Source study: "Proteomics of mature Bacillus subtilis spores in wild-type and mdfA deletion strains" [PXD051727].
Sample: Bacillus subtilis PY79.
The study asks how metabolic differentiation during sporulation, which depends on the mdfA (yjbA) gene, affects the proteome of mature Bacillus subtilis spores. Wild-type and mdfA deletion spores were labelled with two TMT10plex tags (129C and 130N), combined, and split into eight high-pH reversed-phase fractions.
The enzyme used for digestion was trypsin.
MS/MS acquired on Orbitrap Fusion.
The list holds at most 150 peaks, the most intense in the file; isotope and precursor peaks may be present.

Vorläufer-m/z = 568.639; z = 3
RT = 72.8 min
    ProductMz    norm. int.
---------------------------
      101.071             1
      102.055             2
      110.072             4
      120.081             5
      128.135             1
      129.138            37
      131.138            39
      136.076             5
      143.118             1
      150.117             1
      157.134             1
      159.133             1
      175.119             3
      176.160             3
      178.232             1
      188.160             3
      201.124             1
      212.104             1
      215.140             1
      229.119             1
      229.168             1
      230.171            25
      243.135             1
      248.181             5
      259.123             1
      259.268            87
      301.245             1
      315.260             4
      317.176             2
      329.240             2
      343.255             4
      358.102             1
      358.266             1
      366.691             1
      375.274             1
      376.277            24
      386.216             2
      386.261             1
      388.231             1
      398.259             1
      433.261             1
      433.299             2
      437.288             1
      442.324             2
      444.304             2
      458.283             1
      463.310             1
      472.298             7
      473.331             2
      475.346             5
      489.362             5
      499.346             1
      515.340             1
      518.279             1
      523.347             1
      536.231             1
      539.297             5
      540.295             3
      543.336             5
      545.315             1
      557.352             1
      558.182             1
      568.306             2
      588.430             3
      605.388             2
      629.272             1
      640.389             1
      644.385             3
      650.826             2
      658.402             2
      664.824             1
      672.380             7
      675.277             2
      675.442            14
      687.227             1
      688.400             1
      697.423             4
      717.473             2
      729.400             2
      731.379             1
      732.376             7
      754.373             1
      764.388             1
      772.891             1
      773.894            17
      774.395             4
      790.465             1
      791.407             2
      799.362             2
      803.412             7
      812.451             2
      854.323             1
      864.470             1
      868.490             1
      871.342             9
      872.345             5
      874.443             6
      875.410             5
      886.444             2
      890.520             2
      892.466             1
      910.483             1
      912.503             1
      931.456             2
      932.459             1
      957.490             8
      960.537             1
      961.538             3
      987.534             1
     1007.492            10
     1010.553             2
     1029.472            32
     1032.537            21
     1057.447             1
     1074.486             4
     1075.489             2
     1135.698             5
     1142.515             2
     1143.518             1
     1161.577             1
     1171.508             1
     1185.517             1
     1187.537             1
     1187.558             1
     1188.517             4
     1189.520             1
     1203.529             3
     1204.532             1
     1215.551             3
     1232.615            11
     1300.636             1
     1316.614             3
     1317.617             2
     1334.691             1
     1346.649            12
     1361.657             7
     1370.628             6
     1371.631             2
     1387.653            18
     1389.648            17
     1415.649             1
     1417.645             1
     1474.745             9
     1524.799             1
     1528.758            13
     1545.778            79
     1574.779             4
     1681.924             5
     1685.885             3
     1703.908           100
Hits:
* (tmt)-LEAEGYDWIK(tmt) and a sodium ion in place of a proton (+21.982 Da), position not fixed by the fragments (90%)
Species: Bacillus subtilis
Measured neutral mass: 1702.895 Da
Ions assigned: prec 1703.908, reporter 131.138, reporter 129.138, b(7) 1029.472, cleaved tag 230.171, y(1) 376.277, y(6) 1032.537, y(3) 675.442, y(8) 1232.615, y(9) 1361.657, b(2) 472.298, b(4) 672.380, Y immonium 136.076, y(2) 489.362, b(3) 543.336, a(1) 315.260, b(1) 343.255, a(4) 644.385, b(8) 1215.551, a(2) 444.304, b(5) 729.400, y(4) 812.451, E immonium 102.055, a(8) 1187.558, y(7) 1161.577, a(6) 864.470, a(3) 515.340, int GYD(na) 358.102, b(6) 892.466, y(1)-H2O 358.266, reporter 128.135